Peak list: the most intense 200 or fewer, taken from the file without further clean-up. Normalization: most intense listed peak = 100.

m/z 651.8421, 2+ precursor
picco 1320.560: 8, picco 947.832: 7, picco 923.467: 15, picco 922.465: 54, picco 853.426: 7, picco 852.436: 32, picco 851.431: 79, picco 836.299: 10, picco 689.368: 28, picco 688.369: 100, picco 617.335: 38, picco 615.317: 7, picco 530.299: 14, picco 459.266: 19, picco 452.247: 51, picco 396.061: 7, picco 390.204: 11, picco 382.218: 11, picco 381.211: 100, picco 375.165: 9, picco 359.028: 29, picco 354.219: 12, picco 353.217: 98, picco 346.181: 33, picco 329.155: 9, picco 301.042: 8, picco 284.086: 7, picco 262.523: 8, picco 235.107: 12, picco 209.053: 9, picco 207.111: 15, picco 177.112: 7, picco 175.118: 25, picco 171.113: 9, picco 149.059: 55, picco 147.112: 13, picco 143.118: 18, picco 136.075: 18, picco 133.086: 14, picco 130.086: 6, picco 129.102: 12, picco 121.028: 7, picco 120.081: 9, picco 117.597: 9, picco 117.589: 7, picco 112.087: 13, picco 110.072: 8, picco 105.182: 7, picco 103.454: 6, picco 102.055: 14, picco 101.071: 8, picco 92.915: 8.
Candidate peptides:
- [Gln->pyro-Glu]-QVGLAYASAIGGGR [99%]
Monoisotopic mass: 1301.6728 Da
Intensity explained: 73%
Bond coverage: 8 of 13
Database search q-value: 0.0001
Protein match: Ketol-acid reductoisomerase (NADP(+)) (ilvC, A0A0K2G8M2)
Protein's organism: Nitrospira moscoviensis
Order taken from the database: Q1-L4
Fragment matches:
175.118,y1
346.181,y4
459.266,y5
530.299,y6
617.335,y7
688.369,y8
851.431,y9
922.465,y10
381.211,b4
452.247,b5
615.317,b6
329.155,y4-NH3
353.217,a4
143.118,int. GL-CO
171.113,int. GL
207.111,int. AY-CO
235.107,int. AY
101.071,imm. Q
112.087,imm. R-NH3
136.075,imm. Y
354.219,a4+i
382.218,b4+i
689.368,y8+i
852.436,y9+i
923.467,y10+i

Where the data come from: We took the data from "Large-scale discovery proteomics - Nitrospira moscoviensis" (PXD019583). Taxon: Nitrospira moscoviensis. Cleaved with trypsin. The spectra were recorded on Q Exactive.